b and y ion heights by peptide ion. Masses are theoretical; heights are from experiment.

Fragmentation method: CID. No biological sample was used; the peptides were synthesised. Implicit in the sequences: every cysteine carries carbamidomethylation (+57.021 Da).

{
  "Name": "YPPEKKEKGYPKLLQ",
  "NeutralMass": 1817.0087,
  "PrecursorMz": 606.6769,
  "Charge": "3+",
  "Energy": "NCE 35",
  "mz_array": [261.1234,473.7896,501.3395,529.2875,598.3923,666.4059,723.3930,730.9272,761.4556,779.9351,818.4771,827.9800,836.4771],
  "intensity_array": [4,1,4,2,5,4,2,2,2,100,4,9,16],
  "annotation": ["b2","y8^2","y4","b9^2","y5","y11^2","b12^2","y12^2","y6","b13^2","y7","y14^2","b14^2"]
}

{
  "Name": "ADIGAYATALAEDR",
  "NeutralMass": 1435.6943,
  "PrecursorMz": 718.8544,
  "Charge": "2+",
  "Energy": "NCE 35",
  "mz_array": [290.1459,300.1554,357.1768,419.1885,428.2140,490.2256,505.2511,540.7697,569.2804,591.2773,603.3097,625.8224,662.3144,674.3468,683.3359,763.3621,775.3945,834.3992,846.4316,947.4833,1009.4949,1018.5204,1080.5320,1137.5535,1147.5630,1250.6376,1262.5900],
  "intensity_array": [15,4,6,33,28,75,2,2,4,44,66,45,40,56,5,26,83,40,100,47,99,26,14,40,11,1,6],
  "annotation": ["y2","b3","b4","y3","b5","y4","y9^2","y10^2","y11^2","b6","y5","y12^2","b7","y6","y13^2","b8","y7","b9","y8","b10","y9","b11","y10","y11","b12","y12","b13"]
}

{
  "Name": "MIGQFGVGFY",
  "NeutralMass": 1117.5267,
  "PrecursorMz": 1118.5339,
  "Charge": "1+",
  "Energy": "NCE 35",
  "mz_array": [386.1711,430.2119,542.2609,577.2803,634.3018,689.3293,733.3702,790.3916,817.3879,874.4094,937.4600,987.4935],
  "intensity_array": [2,4,8,18,9,43,64,26,5,25,100,4],
  "annotation": ["y3","b4","y5","b5","b6","y6","b7","b8","y7","y8","b9","y9"]
}

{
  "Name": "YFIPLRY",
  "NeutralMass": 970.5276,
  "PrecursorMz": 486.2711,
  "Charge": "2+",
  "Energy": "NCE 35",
  "mz_array": [182.0812,311.1390,331.2052,395.7342,404.7394,424.2231,548.3191,661.4032,790.4610,808.4716],
  "intensity_array": [1,61,5,4,1,46,100,42,2,1],
  "annotation": ["y1","b2","y5^2","b6^2","y6^2","b3","y4","y5","b6","y6"]
}

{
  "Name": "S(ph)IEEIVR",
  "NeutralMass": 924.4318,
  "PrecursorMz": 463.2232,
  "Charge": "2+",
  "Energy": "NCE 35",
  "mz_array": [175.1190,258.6606,274.1874,281.0897,323.1819,379.7240,387.2714,410.1323,516.3140,539.1749,645.3566,652.2590,751.3274],
  "intensity_array": [56,6,62,31,17,4,46,31,54,16,100,25,18],
  "annotation": ["y1","y4^2","y2","b2","y5^2","y6^2","y3","b3","y4","b4","y5","b5","b6"]
}

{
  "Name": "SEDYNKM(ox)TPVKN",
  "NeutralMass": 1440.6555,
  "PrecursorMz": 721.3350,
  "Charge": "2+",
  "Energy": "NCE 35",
  "mz_array": [217.0819,261.1557,332.1089,417.2311,457.2769,474.2526,495.1722,541.7266,555.7842,558.3246,591.2608,609.2151,613.2977,655.3083,677.8190,737.3101,833.4550,884.3455,947.4979,985.3931,1082.4459,1110.5612,1181.5143,1225.5881,1309.6093],
  "intensity_array": [8,5,18,5,31,3,8,21,54,46,8,21,100,72,18,5,26,28,36,36,5,8,72,8,3],
  "annotation": ["b2","y2","b3","y7^2","y4","y8^2","b4","b9^2","y9^2","y5","b10^2","b5","y10^2","b11^2","y11^2","b6","y7","b7","y8","b8","b9","y9","b10","y10","b11"]
}

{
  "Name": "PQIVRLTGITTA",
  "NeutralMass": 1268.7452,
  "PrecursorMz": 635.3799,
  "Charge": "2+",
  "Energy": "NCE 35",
  "mz_array": [191.1026,226.1186,292.1503,339.2027,405.2344,433.2664,438.2711,462.2558,489.8084,522.8242,540.3322,563.3035,586.8535,590.8561,594.3722,676.3876,707.4563,808.5040,832.4887,865.5254,931.5571,978.6095,1044.6411,1079.6571,1172.6997],
  "intensity_array": [3,10,15,8,3,8,5,6,32,2,38,9,4,32,8,3,14,29,9,12,14,100,24,17,1],
  "annotation": ["y2","b2","y3","b3","y4","b8^2","b4","y5","b9^2","y10^2","b10^2","y6","y11^2","b11^2","b5","y7","b6","b7","y8","b8","y9","b9","y10","b10","y11"]
}

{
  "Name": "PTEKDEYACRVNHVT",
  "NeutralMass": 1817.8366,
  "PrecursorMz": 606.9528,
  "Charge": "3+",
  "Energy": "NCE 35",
  "mz_array": [456.2453,547.7266,560.2719,569.3042,571.2722,624.7932,625.7772,675.3113,682.3066,700.3148,732.3328,746.3541,800.8622,810.8754,850.3965,861.3992],
  "intensity_array": [1,4,3,1,3,3,1,2,5,2,17,4,100,6,2,2],
  "annotation": ["b4","b9^2","y9^2","y5","b5","y10^2","b10^2","b11^2","y11^2","b6","b12^2","y12^2","b13^2","y13^2","b14^2","y14^2"]
}

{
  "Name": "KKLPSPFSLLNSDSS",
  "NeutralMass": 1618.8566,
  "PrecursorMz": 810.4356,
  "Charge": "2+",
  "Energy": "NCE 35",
  "mz_array": [257.1972,308.1089,370.2813,395.1409,443.2633,467.3340,509.1838,554.3661,556.3474,613.3688,622.2679,651.4188,656.8848,714.3983,735.3519,746.3881,757.9143,798.4872,822.3840,885.5193,969.4524,998.6033,1066.5051,1111.6874,1153.5371,1225.7303,1250.5900,1312.7623,1363.6740,1427.7893,1491.7689],
  "intensity_array": [2,1,14,6,4,4,14,9,4,10,15,8,13,100,15,13,45,29,2,9,2,29,26,36,5,10,47,3,14,2,4],
  "annotation": ["b2","y3","b3","y4","b8^2","b4","y5","b5","b10^2","b11^2","y6","b6","b12^2","b13^2","y7","y14^2","b14^2","b7","y8","b8","y9","b9","y10","b10","y11","b11","y12","b12","y13","b13","y14"]
}

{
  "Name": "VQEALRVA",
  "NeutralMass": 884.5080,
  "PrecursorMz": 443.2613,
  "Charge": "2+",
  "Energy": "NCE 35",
  "mz_array": [228.1343,229.6579,329.6978,345.2245,357.1768,393.7271,398.7374,428.2140,458.3085,529.3456,541.2980,658.3882,786.4468],
  "intensity_array": [40,5,2,12,13,11,1,11,12,23,6,100,2],
  "annotation": ["b2","y4^2","y6^2","y3","b3","y7^2","b7^2","b4","y4","y5","b5","y6","y7"]
}

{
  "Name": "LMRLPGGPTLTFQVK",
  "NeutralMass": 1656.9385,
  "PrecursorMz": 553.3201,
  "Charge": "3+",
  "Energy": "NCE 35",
  "mz_array": [245.1318,246.1812,363.2100,368.2236,374.2398,411.7364,462.2602,467.2738,495.7846,514.3170,518.8022,521.3082,569.3260,572.8217,622.3559,629.3637,668.3912,706.8896,725.4127,735.4399,756.4238,772.9345,836.4876,923.5131],
  "intensity_array": [4,4,8,4,8,12,54,71,25,12,88,58,42,12,100,8,12,50,58,42,33,17,17,8],
  "annotation": ["b2","y2","b7^2","y6^2","y3","b8^2","b9^2","y8^2","y9^2","b4","b10^2","y4","b11^2","y11^2","y5","y12^2","b6","b13^2","b7","y6","b14^2","y14^2","y7","b9"]
}

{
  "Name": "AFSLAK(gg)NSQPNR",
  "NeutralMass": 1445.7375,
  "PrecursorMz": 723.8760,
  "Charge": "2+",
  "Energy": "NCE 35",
  "mz_array": [219.1128,289.1619,306.1448,358.1777,386.2146,419.2289,479.2467,490.2660,514.2732,571.3073,601.3052,614.8233,688.3575,715.3482,732.4039,846.4468,933.4789,957.4861,1028.5232,1061.5375,1141.6073,1158.5902,1228.6393,1272.6332],
  "intensity_array": [2,3,4,1,100,2,4,4,23,13,21,33,5,82,9,8,10,26,22,50,3,1,3,4],
  "annotation": ["b2","y2","b3","y6^2","y3","b4","y7^2","b5","y4","y9^2","y5","y10^2","y11^2","y6","b6","b7","b8","y7","y8","b9","y9","b10","y10","b11"]
}

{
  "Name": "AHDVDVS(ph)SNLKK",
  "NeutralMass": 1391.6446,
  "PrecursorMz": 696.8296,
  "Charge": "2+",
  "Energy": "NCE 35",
  "mz_array": [209.1033,275.2078,319.1506,324.1302,378.6862,388.2918,402.6498,423.1987,428.2204,502.3347,503.1873,535.2681,538.2256,559.7293,589.3668,592.7816,623.7768,637.2940,661.3110,756.3652,855.4335,891.3244,970.4605,1005.3673,1069.5289,1118.4514,1184.5559,1246.5464],
  "intensity_array": [34,8,4,58,3,6,5,49,14,10,13,1,100,16,32,21,20,63,32,34,48,12,36,3,42,7,46,22],
  "annotation": ["b2","y2","b6^2","b3","y6^2","y3","b7^2","b4","y7^2","y4","b9^2","y9^2","b5","b10^2","y5","y10^2","b11^2","b6","y11^2","y6","y7","b8","y8","b9","y9","b10","y10","b11"]
}

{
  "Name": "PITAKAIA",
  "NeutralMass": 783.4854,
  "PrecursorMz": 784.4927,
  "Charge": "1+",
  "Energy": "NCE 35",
  "mz_array": [312.1918,383.2289,402.2711,473.3082,511.3239,574.3559,582.3610,695.4450],
  "intensity_array": [3,5,2,10,20,4,33,100],
  "annotation": ["b3","b4","y4","y5","b5","y6","b6","b7"]
}